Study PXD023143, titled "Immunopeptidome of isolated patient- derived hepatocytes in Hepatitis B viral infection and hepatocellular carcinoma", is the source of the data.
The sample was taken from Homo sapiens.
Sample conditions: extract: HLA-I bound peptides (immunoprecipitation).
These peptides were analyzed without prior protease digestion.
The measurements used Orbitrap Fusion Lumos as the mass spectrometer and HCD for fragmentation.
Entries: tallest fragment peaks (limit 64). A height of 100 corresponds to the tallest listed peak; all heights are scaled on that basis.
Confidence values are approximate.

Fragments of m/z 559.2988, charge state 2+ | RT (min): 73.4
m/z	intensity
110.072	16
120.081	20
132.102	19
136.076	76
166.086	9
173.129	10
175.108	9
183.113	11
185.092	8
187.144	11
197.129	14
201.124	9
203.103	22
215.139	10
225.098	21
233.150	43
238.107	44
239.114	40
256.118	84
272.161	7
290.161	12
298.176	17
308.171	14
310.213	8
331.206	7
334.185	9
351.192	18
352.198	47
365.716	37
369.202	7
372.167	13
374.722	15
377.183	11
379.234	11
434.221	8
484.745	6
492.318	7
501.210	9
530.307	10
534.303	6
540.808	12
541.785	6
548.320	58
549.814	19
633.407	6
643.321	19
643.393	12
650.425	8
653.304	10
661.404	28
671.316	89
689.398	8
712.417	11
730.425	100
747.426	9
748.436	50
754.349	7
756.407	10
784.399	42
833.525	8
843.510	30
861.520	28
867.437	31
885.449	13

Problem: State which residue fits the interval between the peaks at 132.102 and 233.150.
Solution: Here the gap is 101.048, a match for threonine (T) with its residue mass of 101.048.

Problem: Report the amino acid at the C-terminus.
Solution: Residue: leucine or isoleucine (L/I).

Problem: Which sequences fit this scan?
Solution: SHFEGLITTI (very high)

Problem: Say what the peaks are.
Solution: 671.316 b6 | 233.150 y2 | 784.399 b7 | 867.437 b8-H2O | 225.098 b2 | 120.081 Imm-F | 132.102 y1 | 643.321 a6 | 110.072 Imm-H | 885.449 b8 | 372.167 b3 | 653.304 b6-H2O | 756.407 a7 | 215.139 y2-H2O | 501.210 b4 | 434.221 b8-H2O^2+ | 484.745 b9-H2O^2+

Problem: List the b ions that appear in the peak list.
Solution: b2, b3, b4, b6, b7 and b8.

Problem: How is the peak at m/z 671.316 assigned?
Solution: What appears at m/z 671.316 is b6, namely the first 6 residues (SHFEGL), charge 1+.

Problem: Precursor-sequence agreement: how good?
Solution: A theoretical m/z of 559.2980 puts the error at +1.4 ppm.

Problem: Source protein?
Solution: E3 ubiquitin-protein ligase MARCHF6 (MARCHF6, O60337), residues 328 to 337.